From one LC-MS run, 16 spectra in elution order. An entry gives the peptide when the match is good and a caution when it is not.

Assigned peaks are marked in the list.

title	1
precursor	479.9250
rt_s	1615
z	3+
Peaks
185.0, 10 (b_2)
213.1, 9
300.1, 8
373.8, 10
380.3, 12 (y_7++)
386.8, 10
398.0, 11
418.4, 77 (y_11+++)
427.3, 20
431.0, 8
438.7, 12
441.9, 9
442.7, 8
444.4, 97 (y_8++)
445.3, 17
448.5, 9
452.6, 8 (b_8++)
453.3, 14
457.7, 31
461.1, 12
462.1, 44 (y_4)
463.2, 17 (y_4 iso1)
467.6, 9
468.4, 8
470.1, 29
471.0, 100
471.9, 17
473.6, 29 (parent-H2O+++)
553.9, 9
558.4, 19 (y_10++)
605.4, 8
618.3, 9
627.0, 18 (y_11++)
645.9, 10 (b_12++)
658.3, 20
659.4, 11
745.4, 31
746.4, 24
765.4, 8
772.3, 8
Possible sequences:
1. IAHMPKPEASLDK at M+1: confident, 99%
PTMs: none | Theoretical neutral mass: 1435.7493 Da | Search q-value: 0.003 | Neutral mass: 1436.753 Da (M+1 peak)

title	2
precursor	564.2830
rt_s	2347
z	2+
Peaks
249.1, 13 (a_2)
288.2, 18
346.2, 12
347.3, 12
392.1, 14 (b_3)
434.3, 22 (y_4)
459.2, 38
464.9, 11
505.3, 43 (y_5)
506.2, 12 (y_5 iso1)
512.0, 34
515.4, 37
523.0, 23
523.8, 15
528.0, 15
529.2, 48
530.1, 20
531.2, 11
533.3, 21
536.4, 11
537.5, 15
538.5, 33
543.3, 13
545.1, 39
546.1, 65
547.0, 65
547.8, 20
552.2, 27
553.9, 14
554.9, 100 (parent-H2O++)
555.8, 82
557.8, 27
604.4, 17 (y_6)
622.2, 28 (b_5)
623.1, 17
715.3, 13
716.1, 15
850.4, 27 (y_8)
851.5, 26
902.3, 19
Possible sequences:
1. LYDMVASTAR at M+1: confident, 98%
PTMs: none | Theoretical neutral mass: 1125.5488 Da | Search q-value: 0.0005 | Neutral mass: 1126.551 Da (M+1 peak)

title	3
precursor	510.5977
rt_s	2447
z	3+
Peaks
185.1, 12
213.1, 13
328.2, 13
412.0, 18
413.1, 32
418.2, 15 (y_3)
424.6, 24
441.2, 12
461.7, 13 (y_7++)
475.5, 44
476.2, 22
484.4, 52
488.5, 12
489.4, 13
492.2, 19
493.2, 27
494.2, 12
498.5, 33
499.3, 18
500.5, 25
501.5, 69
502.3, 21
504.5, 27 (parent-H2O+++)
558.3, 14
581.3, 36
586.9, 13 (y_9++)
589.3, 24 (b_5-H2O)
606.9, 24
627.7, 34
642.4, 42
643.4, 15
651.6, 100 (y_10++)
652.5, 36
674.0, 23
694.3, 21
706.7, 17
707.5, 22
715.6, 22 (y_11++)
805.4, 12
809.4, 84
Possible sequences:
1. VQELHVYELNER at M+1: confident, 98%
PTMs: none | Theoretical neutral mass: 1527.7682 Da | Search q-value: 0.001 | Neutral mass: 1528.771 Da (M+1 peak)

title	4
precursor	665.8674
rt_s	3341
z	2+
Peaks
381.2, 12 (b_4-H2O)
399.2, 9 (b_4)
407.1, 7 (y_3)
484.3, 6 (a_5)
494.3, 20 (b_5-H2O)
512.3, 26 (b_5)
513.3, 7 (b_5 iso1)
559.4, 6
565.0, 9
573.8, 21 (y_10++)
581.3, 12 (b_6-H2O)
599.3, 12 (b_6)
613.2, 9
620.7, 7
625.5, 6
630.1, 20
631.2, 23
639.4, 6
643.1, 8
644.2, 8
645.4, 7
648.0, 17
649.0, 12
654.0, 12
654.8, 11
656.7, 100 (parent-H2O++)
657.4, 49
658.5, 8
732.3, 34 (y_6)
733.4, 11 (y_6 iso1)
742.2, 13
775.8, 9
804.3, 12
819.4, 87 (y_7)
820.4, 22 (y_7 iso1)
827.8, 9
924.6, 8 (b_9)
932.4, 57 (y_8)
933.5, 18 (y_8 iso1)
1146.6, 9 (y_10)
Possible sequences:
1. LATILSPEVMEK: probable, 90%
PTMs: none | Theoretical neutral mass: 1329.7214 Da | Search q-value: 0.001 | Neutral mass: 1329.720 Da | Cleavage: one end was not made by the enzyme

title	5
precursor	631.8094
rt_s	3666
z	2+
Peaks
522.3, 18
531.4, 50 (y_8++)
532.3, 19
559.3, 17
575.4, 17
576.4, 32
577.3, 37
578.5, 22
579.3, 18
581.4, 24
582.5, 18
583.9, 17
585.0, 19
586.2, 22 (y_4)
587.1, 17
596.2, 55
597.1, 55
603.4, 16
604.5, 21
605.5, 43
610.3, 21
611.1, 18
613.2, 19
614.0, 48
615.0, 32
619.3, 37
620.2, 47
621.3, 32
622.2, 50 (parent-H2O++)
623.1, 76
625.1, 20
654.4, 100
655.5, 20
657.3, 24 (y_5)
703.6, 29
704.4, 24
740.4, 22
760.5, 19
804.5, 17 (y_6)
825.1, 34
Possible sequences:
1. SLQEFAEFYK at M+1: possible, 40%
Neutral mass: 1261.604 Da (M+1 peak)

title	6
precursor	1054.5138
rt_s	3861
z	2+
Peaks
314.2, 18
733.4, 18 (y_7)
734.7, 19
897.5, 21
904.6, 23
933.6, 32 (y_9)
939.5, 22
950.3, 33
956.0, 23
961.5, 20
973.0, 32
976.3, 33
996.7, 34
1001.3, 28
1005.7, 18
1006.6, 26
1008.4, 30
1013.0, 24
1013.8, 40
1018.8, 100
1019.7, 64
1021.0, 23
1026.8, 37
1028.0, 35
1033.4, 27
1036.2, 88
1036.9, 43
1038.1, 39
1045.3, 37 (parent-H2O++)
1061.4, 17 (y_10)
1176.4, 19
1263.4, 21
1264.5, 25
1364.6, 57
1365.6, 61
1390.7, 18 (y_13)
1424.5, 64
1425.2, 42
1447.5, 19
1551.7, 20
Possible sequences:
1. NKEEESSELQSLAAEALMK at M+1: likely, 65%
Neutral mass: 2107.013 Da (M+1 peak)

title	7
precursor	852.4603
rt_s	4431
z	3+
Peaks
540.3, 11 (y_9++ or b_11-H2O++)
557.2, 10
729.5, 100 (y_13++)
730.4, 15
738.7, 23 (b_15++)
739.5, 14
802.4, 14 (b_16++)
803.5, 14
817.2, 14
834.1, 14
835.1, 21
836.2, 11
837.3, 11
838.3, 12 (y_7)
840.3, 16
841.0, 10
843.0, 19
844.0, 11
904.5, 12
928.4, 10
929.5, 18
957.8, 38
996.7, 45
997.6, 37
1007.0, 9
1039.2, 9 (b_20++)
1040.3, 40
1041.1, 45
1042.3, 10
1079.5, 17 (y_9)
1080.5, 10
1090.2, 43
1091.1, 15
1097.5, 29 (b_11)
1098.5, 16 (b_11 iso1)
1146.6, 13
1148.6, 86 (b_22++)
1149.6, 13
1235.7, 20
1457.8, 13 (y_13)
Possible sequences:
1. IRPADPSVSSSPPLAQLC(cam)SLAFIK at M+1: probable, 90%
PTMs: carbamidomethylation on C18 | Theoretical neutral mass: 2553.3625 Da | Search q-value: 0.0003 | Neutral mass: 2554.359 Da (M+1 peak)

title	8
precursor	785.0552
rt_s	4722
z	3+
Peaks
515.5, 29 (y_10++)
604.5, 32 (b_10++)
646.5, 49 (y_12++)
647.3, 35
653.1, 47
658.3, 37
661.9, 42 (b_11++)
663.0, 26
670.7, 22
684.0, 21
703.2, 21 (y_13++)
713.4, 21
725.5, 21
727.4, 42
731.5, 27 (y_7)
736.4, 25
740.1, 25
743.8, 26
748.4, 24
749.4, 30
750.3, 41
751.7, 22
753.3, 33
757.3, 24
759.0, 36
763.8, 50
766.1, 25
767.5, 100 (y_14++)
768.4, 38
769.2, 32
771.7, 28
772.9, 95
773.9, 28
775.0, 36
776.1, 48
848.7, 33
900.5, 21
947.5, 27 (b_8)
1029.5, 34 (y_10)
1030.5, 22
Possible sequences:
1. GHPWWPGEIFDPSNASELALK at M+2: likely, 80%
Neutral mass: 2352.144 Da (M+2 peak)

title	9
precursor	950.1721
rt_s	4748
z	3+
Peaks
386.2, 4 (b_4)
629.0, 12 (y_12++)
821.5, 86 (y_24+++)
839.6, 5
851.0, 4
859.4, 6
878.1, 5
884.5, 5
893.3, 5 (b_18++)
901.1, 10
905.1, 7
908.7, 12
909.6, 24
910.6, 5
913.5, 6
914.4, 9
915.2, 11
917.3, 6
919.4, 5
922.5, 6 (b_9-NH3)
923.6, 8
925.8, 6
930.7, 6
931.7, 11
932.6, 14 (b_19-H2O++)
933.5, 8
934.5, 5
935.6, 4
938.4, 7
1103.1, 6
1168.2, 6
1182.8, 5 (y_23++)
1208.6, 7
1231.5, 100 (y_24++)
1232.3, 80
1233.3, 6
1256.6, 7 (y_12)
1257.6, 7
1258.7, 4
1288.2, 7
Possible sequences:
1. SNALPPPDFALPGVTIPPPLADHVEPGK at M+2: unlikely, 15%
2. SN(deam)ALPPPDFALPGVTIPPPLADHVEPGK at M+1: unlikely, 10%
The 1 Da shift has two readings: isotope or deamidation.
Neutral mass: 2847.494 Da (M+2 peak)

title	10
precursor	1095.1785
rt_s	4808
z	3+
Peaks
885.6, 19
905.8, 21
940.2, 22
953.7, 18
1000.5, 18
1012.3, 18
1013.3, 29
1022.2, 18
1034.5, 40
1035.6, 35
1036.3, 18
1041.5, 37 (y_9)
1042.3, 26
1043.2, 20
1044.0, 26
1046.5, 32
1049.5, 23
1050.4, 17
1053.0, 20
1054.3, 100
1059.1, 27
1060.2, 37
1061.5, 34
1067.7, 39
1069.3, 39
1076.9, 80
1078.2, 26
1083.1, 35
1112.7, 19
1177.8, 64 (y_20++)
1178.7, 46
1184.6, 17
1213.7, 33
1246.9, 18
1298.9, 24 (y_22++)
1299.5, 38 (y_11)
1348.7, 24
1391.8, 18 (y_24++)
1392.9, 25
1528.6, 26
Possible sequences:
1. QVGTNSVEIATDWLFSHPEEPPEDDELAR at M+2: unlikely, 35%
Neutral mass: 3282.514 Da (M+2 peak)

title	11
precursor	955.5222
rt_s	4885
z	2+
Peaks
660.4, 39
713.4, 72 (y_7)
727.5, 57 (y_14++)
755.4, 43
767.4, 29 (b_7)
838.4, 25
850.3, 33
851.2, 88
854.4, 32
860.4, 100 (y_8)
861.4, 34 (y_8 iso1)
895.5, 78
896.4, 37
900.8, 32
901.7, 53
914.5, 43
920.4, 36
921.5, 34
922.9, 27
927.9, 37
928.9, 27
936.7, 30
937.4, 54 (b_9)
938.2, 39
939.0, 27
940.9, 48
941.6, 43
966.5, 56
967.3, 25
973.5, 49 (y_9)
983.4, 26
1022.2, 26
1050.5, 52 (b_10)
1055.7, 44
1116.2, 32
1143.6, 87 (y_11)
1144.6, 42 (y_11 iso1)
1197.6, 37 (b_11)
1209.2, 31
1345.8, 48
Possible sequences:
1. LLDDPNVGLIFPADAIAR: probable, 90%
PTMs: none | Theoretical neutral mass: 1909.0309 Da | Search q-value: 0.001 | Neutral mass: 1909.030 Da | Cleavage: one end was not made by the enzyme

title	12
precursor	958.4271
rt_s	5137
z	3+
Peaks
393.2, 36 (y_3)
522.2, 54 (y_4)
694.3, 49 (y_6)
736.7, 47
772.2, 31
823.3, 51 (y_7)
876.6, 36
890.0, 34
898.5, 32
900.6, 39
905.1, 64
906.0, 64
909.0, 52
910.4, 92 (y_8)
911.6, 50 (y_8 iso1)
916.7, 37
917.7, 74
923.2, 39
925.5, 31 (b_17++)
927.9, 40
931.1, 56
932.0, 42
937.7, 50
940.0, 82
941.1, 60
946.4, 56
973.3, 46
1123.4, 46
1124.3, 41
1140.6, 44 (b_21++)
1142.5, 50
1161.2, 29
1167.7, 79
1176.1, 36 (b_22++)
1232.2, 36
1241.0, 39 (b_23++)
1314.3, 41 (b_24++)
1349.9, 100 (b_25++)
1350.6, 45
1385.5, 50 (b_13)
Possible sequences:
1. VSC(cam)YVSDDGSAMLTFESLSETAEFAR at M+1: possible, 60%
Neutral mass: 2872.259 Da (M+1 peak)

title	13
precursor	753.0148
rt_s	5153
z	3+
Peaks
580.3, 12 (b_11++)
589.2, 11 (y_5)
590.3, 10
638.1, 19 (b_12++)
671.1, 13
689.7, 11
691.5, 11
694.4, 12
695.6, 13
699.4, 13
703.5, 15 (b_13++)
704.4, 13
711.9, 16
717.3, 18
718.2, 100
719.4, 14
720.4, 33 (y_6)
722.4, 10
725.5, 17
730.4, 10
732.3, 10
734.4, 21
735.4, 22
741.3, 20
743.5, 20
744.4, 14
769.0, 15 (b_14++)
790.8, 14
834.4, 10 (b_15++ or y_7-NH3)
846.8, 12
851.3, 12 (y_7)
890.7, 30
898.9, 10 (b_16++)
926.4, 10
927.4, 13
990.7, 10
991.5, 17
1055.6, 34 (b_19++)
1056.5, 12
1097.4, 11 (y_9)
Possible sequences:
1. KSGLIDDMGIEDMMMEALEK at M+1: probable, 90%
PTMs: none | Theoretical neutral mass: 2255.0194 Da | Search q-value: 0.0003 | Neutral mass: 2256.023 Da (M+1 peak)

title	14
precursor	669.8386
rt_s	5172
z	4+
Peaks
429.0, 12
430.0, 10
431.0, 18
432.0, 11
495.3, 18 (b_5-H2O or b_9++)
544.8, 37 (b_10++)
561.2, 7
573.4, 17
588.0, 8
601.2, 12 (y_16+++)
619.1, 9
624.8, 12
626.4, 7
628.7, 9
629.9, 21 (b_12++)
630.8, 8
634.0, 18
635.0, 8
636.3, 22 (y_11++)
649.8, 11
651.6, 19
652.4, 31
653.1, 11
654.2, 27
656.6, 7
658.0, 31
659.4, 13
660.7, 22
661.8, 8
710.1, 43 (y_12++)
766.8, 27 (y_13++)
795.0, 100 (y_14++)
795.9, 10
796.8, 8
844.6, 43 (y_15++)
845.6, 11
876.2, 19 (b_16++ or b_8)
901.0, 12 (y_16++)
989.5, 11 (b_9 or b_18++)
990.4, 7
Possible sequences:
1. LQEAAEAYLVGLFEDTNLC(cam)AIHAK: probable, 90%
PTMs: carbamidomethylation on C19 | Theoretical neutral mass: 2675.3265 Da | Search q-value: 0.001 | Neutral mass: 2675.325 Da | Cleavage: one end was not made by the enzyme

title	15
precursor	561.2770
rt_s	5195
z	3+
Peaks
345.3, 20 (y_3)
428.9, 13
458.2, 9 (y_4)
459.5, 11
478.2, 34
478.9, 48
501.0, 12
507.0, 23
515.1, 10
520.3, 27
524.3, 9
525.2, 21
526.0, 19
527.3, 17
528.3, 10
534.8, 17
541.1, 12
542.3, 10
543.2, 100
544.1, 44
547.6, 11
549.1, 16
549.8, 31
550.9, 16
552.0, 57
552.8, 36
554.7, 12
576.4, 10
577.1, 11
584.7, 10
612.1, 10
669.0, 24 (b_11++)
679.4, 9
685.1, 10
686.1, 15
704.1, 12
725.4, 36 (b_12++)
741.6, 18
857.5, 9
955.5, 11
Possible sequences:
1. EEALELYEDMILGR at M+1: likely, 70%
Neutral mass: 1680.809 Da (M+1 peak)

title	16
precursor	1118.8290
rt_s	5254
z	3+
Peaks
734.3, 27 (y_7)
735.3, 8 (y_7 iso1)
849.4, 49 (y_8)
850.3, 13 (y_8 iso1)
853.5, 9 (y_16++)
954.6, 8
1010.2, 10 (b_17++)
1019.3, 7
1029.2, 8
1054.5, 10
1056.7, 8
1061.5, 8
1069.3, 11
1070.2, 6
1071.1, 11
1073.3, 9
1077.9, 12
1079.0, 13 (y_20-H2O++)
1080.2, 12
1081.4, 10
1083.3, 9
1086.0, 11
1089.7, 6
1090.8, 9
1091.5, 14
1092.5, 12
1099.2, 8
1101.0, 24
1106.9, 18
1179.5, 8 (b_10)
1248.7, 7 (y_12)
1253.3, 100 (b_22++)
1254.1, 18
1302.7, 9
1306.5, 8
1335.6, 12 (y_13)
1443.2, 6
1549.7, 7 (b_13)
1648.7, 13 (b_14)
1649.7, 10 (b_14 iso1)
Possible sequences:
1. NPEDPDAYYNWALVLQESADNVDPNSDSSK at M+1: possible, 60%
Neutral mass: 3353.465 Da (M+1 peak)

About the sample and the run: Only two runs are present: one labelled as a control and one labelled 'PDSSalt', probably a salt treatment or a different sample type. Proteins were subjected to digestion with trypsin. The technique used to fragment the peptides was CID. Expect fragment mass errors of up to 0.5 m/z.